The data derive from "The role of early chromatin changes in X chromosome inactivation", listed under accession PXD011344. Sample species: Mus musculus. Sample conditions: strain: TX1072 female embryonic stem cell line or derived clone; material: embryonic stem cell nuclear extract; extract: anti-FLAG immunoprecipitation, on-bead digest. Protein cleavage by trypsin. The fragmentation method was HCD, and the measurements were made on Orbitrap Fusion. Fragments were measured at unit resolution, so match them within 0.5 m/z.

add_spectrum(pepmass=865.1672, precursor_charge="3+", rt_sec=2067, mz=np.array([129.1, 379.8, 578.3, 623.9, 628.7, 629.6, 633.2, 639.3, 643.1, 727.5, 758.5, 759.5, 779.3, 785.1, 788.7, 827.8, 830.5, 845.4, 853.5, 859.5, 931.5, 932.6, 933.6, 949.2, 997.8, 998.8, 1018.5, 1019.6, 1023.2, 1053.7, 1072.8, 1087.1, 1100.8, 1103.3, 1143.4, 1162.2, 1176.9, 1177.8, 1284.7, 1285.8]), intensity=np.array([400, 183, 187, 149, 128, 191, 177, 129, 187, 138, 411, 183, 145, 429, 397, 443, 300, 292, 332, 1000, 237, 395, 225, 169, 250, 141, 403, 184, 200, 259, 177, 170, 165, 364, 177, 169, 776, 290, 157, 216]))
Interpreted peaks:
830.5: y(7)+
931.5: y(8)+ +T
1018.5: y(9)+ +S
578.3: y(10)++ +H
628.7: y(11)++ +T
1053.7: y(18)++
1103.3: y(19)++ +V
1176.9: y(20)++ +F
785.1: y(20)+++
827.8: y(21)+++ +K
788.7: b(13)++
997.8: b(17)++
932.6: y(16)++ or b(16)++
859.5: parent-H2O+++
1019.6: y(9)+ M+1
Candidate: IKFVIKRPELLTHSTTEVTQPR (fairly high, 90%)
Modifications: none; Molecular formula: C117H197N33O33; Theoretical neutral mass: 2592.4752 Da; Mass error: +1.8 ppm; Intensity explained: 53%; Bonds covered: 10 of 21; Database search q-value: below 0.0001; Protein's organism: Mus musculus